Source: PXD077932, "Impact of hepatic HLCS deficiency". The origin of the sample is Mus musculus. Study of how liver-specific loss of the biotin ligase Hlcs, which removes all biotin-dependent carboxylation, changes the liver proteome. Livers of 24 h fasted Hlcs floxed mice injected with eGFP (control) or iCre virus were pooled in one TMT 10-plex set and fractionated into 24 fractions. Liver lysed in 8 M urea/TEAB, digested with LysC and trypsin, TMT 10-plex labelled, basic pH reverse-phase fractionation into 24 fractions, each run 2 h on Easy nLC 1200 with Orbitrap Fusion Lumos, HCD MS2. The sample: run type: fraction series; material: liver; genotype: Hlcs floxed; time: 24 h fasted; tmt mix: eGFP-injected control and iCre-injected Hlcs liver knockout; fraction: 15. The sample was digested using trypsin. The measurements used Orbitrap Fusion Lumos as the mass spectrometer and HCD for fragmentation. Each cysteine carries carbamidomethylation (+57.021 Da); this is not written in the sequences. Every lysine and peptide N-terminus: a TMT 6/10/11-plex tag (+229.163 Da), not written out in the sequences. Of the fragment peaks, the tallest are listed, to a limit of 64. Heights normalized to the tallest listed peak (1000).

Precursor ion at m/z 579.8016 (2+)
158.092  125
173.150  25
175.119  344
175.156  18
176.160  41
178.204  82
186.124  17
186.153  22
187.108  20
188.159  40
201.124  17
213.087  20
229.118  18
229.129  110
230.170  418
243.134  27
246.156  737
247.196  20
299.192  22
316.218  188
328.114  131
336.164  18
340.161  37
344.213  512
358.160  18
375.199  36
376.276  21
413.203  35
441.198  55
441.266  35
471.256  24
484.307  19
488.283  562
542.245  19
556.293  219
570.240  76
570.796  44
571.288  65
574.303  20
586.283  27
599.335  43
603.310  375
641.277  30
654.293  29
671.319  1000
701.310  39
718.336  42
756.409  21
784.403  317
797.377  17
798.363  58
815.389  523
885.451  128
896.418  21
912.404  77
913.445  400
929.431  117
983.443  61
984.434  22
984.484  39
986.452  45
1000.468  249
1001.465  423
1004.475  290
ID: NPDDLEAR (confident)
Chemical formula: C45[13C]4H80N13[15N]O18
Theoretical neutral mass: 1157.5880 Da
Precursor error: +0.6 ppm
Intensity explained: 79%
Bond coverage: 7 of 7
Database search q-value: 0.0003
Protein match: Hydroxyacid-oxoacid transhydrogenase, mitochondrial (Adhfe1, Q8R0N6)
Protein positions: 298-305
Taxon: Mus musculus
Order taken from the database: none
Matched peaks:
158.09  y1-NH3
175.12  y1
201.12  DL-CO internal
213.09  PD internal
229.12  DL internal
229.13  y2-NH3
230.17  cleaved tag
243.13  LE internal
246.16  y2
316.22  a1
328.11  PDD internal
344.21  b1
358.16  DLE internal
375.20  y3
441.20  PDDL internal
441.27  b2
471.26  y4-NH3
488.28  y4
556.29  b3
570.24  PDDLE internal
570.80  precursor-H2O 2+
571.29  precursor-NH3 2+
586.28  y5-NH3
603.31  y5
641.28  PDDLEA internal
654.29  b4-NH3
671.32  b4
701.31  y6-NH3
718.34  y6
756.41  a5
784.40  b5
797.38  y7-H2O
798.36  y7-NH3
815.39  y7
885.45  a6
896.42  b6-NH3
913.45  b6
984.48  b7